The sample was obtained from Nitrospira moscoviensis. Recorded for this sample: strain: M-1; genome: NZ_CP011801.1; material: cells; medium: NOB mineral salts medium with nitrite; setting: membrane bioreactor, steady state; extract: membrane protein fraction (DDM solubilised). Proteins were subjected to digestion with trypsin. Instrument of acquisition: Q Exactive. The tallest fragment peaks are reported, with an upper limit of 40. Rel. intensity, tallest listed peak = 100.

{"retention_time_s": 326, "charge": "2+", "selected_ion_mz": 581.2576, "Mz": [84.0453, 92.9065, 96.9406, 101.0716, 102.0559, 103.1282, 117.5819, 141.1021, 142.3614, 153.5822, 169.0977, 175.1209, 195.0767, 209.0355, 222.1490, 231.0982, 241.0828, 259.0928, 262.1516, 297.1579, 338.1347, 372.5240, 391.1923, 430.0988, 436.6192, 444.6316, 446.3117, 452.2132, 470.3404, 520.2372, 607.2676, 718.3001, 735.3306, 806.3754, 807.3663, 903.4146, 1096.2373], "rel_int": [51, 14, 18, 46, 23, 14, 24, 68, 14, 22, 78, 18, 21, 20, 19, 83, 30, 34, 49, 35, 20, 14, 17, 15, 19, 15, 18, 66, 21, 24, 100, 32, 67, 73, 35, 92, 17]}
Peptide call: EEPAQSEESR
Chance of being right: 0.99
Modified residues: none
Formula: C45H72N14O22
Precursor error: +5.2 ppm
Intensity explained: 76%
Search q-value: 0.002
From protein: Iron(III) dicitrate transport protein FecA (fecA, A0A0K2G9R9)
Position in protein: 62-71
Organism: Nitrospira moscoviensis
Termini: one end was not made by the enzyme
Stretches of unproven order: none
Ions assigned:
607.2676 → y5+
903.4146 → y8+
231.0982 → a2+
169.0977 → internal PA
806.3754 → y7+
141.1021 → internal PA-CO
735.3306 → y6+
452.2132 → y8++
84.0453 → imm(E-H2O)
262.1516 → y2+
101.0716 → imm(Q)
297.1579 → internal PAQ
259.0928 → b2+
718.3001 → y6-NH3+
241.0828 → b2-H2O+
520.2372 → y4+
102.0559 → a1+
338.1347 → b3-H2O+
175.1209 → y1+
391.1923 → y3+